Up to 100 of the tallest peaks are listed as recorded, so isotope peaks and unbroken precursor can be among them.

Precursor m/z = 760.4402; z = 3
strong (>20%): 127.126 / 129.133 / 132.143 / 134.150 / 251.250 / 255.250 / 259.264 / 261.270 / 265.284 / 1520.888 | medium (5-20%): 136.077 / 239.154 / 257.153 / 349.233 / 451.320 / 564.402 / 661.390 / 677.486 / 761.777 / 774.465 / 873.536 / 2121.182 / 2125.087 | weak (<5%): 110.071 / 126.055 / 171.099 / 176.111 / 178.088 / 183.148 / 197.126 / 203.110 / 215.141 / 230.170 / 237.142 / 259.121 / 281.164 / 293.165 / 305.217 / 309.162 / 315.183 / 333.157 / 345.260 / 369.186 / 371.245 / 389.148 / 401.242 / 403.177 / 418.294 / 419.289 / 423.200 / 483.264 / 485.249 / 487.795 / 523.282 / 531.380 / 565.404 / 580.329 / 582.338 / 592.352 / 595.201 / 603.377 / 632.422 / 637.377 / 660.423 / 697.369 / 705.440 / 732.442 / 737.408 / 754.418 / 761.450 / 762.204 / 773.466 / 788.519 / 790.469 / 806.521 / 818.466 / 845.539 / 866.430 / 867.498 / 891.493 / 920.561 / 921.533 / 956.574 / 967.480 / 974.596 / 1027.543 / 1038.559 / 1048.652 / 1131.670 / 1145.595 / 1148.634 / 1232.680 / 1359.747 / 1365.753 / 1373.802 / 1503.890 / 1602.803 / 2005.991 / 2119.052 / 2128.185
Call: [TMTpro]-LLENVTQEQNELLK[TMTpro]
Certainty: 0.90
Alternatives: none in contention
Modified residues: a TMTpro tag on the N-terminus and a TMTpro tag on K14; Formula: C88[13C]14H173N21[15N]4O32; Theoretical neutral mass: 2278.3030 Da; Mass error: -1.8 ppm; Bonds covered: 12 of 13; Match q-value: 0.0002; Order taken from the database: Q7-E8
Fragment annotation:
- 127.126: reporter
- 129.133: reporter
- 132.143: reporter
- 134.150: reporter
- 418.294: b(1)
- 451.320: y(1)
- 531.380: b(2)
- 564.402: y(2)
- 565.404: y(2) iso1
- 580.329: y(7)-H2O++
- 632.422: a(3)
- 660.423: b(3)
- 677.486: y(3)
- 774.465: b(4)
- 788.519: y(4)-H2O
- 806.521: y(4)
- 845.539: a(5)
- 873.536: b(5)
- 920.561: y(5)
- 956.574: b(6)-H2O
- 974.596: b(6)
- 1048.652: y(6)
- 1359.747: b(9)
- 1602.803: b(11)

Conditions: In terms of species, the sample is from Cricetulus griseus. Experimental condition: run type: fraction series; strain: CHO-K1 GS; material: cells; extract: tryptic peptides, high pH reversed-phase fraction; fraction: fraction 3. Peptides were produced with trypsin as the protease. Instrument for these spectra: timsTOF Pro.